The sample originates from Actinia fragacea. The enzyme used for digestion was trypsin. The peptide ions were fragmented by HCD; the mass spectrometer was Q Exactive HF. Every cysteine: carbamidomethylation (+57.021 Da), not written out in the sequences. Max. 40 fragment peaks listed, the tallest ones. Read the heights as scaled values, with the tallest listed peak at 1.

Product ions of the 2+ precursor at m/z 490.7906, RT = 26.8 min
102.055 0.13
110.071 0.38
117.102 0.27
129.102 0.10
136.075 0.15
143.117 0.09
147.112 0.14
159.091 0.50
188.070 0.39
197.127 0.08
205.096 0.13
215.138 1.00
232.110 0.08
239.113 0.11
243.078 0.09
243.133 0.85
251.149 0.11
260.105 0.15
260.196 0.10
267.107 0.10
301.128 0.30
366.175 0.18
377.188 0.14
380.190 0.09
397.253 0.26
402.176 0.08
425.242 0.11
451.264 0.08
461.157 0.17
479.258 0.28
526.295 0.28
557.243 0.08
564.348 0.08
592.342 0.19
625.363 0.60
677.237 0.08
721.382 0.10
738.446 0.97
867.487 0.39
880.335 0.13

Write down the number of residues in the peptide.
Length: 8 residues.

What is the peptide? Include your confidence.
LEIVEHLK [0.99]

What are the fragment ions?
{"147.112": "y1", "260.196": "y2", "397.253": "y3", "526.295": "y4", "625.363": "y5", "738.446": "y6", "867.487": "y7", "243.133": "b2", "721.382": "b6", "129.102": "y1-H2O", "425.242": "y7-H2O^2+", "215.138": "a2", "239.113": "int. EH-CO", "251.149": "int. HL", "267.107": "int. EH", "366.175": "int. VEH", "380.190": "int. EHL", "479.258": "int. IVEH", "102.055": "imm E", "110.071": "imm H"}